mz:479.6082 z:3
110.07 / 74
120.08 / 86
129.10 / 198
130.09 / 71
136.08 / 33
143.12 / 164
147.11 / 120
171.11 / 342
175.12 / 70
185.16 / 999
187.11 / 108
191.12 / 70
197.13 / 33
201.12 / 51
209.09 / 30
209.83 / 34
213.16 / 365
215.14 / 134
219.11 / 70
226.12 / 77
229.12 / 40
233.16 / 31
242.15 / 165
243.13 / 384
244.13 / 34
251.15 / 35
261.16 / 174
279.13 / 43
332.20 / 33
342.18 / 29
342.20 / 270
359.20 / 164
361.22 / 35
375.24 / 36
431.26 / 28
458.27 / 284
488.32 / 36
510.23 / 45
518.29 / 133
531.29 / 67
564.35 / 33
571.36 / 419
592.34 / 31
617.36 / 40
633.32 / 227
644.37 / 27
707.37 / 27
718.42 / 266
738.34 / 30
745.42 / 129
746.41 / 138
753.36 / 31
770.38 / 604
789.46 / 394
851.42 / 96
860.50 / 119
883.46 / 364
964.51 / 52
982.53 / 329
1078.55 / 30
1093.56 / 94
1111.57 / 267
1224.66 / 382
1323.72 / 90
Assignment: IVIEVLHDSGINK
ID confidence: 99%
Other contenders: none in contention
Mods: none | Chemical formula: C64H109N17O20 | Precursor error: -0.5 ppm | Explained intensity: 64% | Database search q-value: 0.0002 | From protein: Uncharacterized protein (NVIE_028890, A0A060HPV5) | Protein positions: 186-198 | Species: Nitrososphaera viennensis
What each peak is: imm. H = 110.07, y1-H2O = 129.10, y1-NH3 = 130.09, internal-GI-CO = 143.12, y1 = 147.11, internal-GI = 171.11, a2 = 185.16, internal-EV-CO = 201.12, b2 = 213.16, internal-IE-CO = 215.14, internal-EV = 229.12, internal-IE = 243.13, y2-NH3 = 244.13, internal-LH = 251.15, y2 = 261.16, internal-VIE = 342.20, y4 = 431.26, y5 = 518.29, y6 = 633.32, y7-NH3 = 753.36, y7 = 770.38, y8 = 883.46, y9-H2O = 964.51, y9 = 982.53, y10-H2O = 1093.56, y10 = 1111.57, y11 = 1224.66, y12 = 1323.72

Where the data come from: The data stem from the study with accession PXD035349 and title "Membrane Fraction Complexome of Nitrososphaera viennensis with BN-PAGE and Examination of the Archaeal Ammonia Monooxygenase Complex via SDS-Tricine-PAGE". The sample analysed here came from Nitrososphaera viennensis EN76. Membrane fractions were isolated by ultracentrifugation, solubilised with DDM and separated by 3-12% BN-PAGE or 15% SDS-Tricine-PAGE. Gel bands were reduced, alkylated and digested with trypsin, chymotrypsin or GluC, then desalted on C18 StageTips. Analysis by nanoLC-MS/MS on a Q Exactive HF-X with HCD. The sample: strain: EN76; material: membrane fraction; medium: freshwater medium with ammonium chloride and pyruvate; setting: continuous bioreactor culture; extract: n-dodecyl-beta-D-maltoside solubilised membrane proteins, gel bands. Enzymatic digestion was performed using trypsin. Multiply charged fragments may be listed at their singly charged m/z, since the data were charge-deconvoluted.